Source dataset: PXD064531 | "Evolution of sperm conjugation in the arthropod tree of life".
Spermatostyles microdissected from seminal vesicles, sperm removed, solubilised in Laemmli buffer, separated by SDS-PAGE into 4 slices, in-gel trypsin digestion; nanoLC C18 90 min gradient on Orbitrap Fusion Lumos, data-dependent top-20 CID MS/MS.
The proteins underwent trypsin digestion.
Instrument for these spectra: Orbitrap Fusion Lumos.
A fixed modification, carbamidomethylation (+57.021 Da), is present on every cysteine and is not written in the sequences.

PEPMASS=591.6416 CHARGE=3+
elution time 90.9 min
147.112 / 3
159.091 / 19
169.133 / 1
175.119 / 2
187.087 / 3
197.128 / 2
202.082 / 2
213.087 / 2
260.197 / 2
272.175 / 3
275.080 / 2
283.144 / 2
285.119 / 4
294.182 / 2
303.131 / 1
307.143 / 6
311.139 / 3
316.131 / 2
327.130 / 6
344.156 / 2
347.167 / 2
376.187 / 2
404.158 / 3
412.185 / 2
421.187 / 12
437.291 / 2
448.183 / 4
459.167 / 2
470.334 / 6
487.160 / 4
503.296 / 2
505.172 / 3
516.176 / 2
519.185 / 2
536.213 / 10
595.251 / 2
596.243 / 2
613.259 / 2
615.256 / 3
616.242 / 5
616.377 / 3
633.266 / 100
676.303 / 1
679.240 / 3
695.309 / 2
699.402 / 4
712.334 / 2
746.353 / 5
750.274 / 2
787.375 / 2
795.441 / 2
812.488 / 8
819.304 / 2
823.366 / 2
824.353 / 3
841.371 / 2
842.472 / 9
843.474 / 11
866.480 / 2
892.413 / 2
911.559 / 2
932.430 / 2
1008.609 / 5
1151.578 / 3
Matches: {"GAFDGSETPVINDPLLK": 0.90}
Modified residues: none | Molecular formula: C79H125N19O27 | Monoisotopic mass: 1771.8992 Da | Mass error: +2.1 ppm | Intensity explained: 10% | Bonds covered: 8 of 16 | Measured neutral mass: 1771.903 Da | Order not fixed by the main ion series: G1-G5, S6-T8, N12-D13, P14-L15
Fragment assignments:
mz,ion
147.112,y1
260.197,y2
470.334,y4
699.402,y6
812.488,y7
911.559,y8
1008.609,y9
448.183,b5
Probable second peptide in the scan: NSTYFVEWIPDNCK (3+, m/z 591.60): b2 202.082, b3 303.131, y2 307.143, y3 421.187, y4 536.213, b5 613.259, y5 633.266, b6 712.334, y6 746.353, b7 841.371, y7 932.430